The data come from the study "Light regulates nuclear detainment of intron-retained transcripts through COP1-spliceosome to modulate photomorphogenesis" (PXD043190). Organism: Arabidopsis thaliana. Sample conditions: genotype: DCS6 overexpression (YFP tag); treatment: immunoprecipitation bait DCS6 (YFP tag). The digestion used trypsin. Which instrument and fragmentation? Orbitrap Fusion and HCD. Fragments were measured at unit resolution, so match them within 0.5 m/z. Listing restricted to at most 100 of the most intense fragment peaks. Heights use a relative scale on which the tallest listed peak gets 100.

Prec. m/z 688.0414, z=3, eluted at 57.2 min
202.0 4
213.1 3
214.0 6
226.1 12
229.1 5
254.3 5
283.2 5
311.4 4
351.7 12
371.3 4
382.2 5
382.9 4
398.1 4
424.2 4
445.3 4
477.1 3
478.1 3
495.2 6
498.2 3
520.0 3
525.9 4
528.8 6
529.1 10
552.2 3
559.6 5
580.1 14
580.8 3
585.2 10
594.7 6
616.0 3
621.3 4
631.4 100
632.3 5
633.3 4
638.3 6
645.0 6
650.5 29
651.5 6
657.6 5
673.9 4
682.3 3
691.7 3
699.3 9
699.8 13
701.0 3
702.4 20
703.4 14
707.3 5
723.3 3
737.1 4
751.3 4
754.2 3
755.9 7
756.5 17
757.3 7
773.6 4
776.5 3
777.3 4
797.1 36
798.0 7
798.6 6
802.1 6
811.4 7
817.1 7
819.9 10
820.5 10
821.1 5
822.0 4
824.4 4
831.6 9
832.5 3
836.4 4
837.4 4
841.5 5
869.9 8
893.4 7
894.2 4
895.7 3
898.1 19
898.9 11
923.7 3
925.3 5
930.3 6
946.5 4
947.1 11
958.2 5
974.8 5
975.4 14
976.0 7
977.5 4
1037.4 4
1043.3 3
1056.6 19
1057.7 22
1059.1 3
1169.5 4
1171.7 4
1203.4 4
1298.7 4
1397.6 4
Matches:
* IGPGVQIVELPKEPQNMGR - near certain
Elemental formula: C90H152N26O27S | Theoretical neutral mass: 2061.1041 Da | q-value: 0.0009 | Neutral mass: 2061.102 Da
Peak labels:
- 702.4: y6
- 351.7: y6^2
- 831.6: y7
- 1056.6: y9
- 529.1: y9^2
- 585.2: y10^2
- 1298.7: y11
- 699.8: y12^2
- 819.9: y14^2
- 580.1: y15^3
- 898.1: y16^2
- 631.4: y17^3
- 975.4: y18^2
- 424.2: b5
- 832.5: y7+i